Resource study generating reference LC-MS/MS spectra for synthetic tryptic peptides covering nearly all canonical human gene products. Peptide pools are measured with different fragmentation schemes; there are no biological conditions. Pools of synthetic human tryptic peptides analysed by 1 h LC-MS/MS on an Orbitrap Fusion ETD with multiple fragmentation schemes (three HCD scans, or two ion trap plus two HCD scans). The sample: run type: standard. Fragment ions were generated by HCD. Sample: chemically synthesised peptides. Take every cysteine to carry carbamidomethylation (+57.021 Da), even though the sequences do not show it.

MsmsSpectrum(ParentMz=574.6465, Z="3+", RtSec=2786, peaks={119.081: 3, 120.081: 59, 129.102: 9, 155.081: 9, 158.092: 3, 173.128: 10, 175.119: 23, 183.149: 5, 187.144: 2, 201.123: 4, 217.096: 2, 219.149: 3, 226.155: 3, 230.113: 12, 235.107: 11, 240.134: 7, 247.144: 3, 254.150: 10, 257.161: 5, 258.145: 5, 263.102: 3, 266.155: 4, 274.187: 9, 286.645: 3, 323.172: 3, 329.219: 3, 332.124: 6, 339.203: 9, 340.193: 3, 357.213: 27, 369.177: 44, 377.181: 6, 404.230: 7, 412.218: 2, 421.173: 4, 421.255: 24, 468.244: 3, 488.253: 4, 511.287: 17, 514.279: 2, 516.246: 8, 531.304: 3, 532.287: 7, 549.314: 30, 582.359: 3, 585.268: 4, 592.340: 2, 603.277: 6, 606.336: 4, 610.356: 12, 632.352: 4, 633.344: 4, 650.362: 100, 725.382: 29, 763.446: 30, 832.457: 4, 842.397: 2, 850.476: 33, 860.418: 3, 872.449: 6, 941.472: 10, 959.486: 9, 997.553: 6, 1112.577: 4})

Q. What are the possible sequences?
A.
* KEVPGVDFSITQFVR (99%)

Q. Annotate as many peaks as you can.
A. imm. F (120.081) | internal PG (155.081) | y1-NH3 (158.092) | internal SI-CO (173.128) | y1 (175.119) | internal SI (201.123) | internal FS-H2O (217.096) | internal TQ (230.113) | internal FS (235.107) | b2-H2O (240.134) | b5-H2O++ (247.144) | internal VPG (254.150) | y2-NH3 (257.161) | b2 (258.145) | internal DF (263.102) | y2 (274.187) | a3 (329.219) | b3-H2O (339.203) | b3 (357.213) | internal PGVD (369.177) | internal TQF (377.181) | y3-NH3 (404.230) | y3 (421.255) | b5 (511.287) | internal PGVDF (516.246) | y4-H2O (531.304) | y4-NH3 (532.287) | y4 (549.314) | a6 (582.359) | b6-H2O (592.340) | internal PGVDFS (603.277) | b6 (610.356) | y5-H2O (632.352) | y5 (650.362) | b7 (725.382) | y6 (763.446) | y7 (850.476) | b8 (872.449) | b9-H2O (941.472) | b9 (959.486) | y8 (997.553) | y9 (1112.577)

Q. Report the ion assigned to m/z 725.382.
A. At m/z 725.382: b7, corresponding to the first 7 residues (KEVPGVD), charge 1+.

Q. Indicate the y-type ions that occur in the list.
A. y1, y2, y3, y4, y5, y6, y7, y8 and y9.

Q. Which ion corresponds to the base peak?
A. mz=650.362; ion=y5; description=the last 5 residues (TQFVR), charge 1+